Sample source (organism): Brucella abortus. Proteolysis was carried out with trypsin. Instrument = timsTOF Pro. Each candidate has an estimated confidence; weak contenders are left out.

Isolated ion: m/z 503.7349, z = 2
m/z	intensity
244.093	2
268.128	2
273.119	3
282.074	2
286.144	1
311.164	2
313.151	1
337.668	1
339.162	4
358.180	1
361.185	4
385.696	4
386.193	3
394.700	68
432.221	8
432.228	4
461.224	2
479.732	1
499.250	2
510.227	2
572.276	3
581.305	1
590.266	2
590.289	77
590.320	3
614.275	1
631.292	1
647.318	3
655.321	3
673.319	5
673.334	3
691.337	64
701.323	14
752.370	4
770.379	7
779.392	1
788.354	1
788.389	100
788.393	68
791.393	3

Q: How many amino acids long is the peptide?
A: It contains 10 residues.

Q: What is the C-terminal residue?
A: It is arginine (R).

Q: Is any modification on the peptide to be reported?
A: Modifications to report: none.

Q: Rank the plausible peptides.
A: {"SMPTSAAADR": "99%"}

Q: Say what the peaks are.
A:
273.119 y2-NH3
361.185 y3
385.696 y8-H2O 2+
394.700 y8 2+
432.221 y4
499.250 int(PTSAAA)
572.276 y6-H2O
590.289 y6
691.337 y7
770.379 y8-H2O
788.389 y8

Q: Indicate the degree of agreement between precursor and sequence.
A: The error is +0.3 ppm, given a calculated m/z of 503.7347.

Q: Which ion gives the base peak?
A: The signal at m/z 788.389 is annotated y8: the last 8 residues (PTSAAADR), charge 1+.